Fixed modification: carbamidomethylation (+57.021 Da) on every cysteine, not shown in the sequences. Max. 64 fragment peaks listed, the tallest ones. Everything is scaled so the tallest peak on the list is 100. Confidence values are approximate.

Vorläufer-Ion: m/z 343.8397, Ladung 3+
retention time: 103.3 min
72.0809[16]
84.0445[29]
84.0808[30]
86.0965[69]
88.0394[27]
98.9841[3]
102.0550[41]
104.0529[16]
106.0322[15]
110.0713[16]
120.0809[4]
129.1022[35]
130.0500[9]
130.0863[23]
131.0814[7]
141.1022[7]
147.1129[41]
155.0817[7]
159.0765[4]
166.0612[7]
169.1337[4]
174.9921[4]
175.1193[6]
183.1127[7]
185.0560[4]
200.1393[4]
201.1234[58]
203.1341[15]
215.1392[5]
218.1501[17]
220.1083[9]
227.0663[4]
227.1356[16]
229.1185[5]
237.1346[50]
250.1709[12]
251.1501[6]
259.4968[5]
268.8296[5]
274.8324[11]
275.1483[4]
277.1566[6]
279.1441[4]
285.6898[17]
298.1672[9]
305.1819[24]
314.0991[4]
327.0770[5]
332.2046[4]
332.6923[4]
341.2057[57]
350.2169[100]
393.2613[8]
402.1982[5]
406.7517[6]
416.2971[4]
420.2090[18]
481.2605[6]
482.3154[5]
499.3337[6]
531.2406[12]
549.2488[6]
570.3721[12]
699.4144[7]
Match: VHLMEDSAK (firm, 99%)
PTMs: none
Monoisotopic mass: 1028.4961 Da
Mass error: +1.2 ppm
Share of listed intensity explained: 67%
Bonds covered: 7 of 8
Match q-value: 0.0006
Order taken from the database: V1-H2
Fragment matches:
mz,ion
72.0809,imm. V
84.0445,imm. E-18
84.0808,imm. K-17
86.0965,imm. L/I
88.0394,imm. D
102.0550,imm. E
104.0529,imm. M
110.0713,imm. H
129.1022,y1-18
130.0863,y1-17
131.0814,int(SA-28)
147.1129,y1
159.0765,int(SA)
200.1393,y2-18
201.1234,y2-17
218.1501,y2
237.1346,b2
251.1501,int(HL)
305.1819,y3
332.2046,b3-18
350.2169,b3
402.1982,y4-18
420.2090,y4
481.2605,b4
531.2406,y5-18
549.2488,y5

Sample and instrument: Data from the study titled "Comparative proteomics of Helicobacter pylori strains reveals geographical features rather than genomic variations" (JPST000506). Conditions of this sample: organism: Helicobacter pylori. The proteins were cleaved with trypsin.